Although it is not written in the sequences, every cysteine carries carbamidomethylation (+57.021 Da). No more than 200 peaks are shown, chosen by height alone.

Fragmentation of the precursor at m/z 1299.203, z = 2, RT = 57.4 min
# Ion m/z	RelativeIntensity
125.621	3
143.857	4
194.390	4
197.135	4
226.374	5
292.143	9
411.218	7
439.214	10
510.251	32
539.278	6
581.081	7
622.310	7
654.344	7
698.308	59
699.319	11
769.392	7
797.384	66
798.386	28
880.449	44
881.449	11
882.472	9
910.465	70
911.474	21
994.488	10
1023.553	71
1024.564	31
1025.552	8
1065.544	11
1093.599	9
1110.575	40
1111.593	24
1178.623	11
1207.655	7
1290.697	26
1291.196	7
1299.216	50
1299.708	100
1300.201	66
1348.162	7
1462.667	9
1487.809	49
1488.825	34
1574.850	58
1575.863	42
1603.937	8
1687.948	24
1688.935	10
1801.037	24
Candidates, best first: {"PGHFAGMVLISPLVLANPESATTFK": "99%"}
PTMs: none | Calculated monoisotopic mass: 2596.3723 Da | Cleavages seen: 14 of 24 | Source protein: Monoglyceride lipase (MGLL, Q99685) | Organism: Homo sapiens | Observed mass: 2596.391 Da | Order not shown by the fragments: P1-H3, G6-M7, L13-V14, P18-E19, S20-K25
Fragment matches:
- b3, 292.143
- a4, 411.218
- b4, 439.214
- b5, 510.251
- y6, 654.344
- b7, 698.308
- a8, 769.392
- b8, 797.384
- b8 isotope, 798.386
- y8, 880.449
- y8 isotope, 881.449
- a9, 882.472
- b9, 910.465
- b9 isotope, 911.474
- y9, 994.488
- b10, 1023.553
- b10 isotope, 1024.564
- y10, 1065.544
- b22-NH3 2+, 1093.599
- b11, 1110.575
- y11, 1178.623
- b12, 1207.655
- precursor-NH3 2+, 1290.697
- precursor-NH3 2+ isotope, 1291.196
- y14, 1487.809
- y15, 1574.850
- y15 isotope, 1575.863
- b16, 1603.937
- y16, 1687.948
- y17, 1801.037

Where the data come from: Organism of origin: Homo sapiens. Enzyme used for proteolysis: trypsin. Acquired with HCD fragmentation.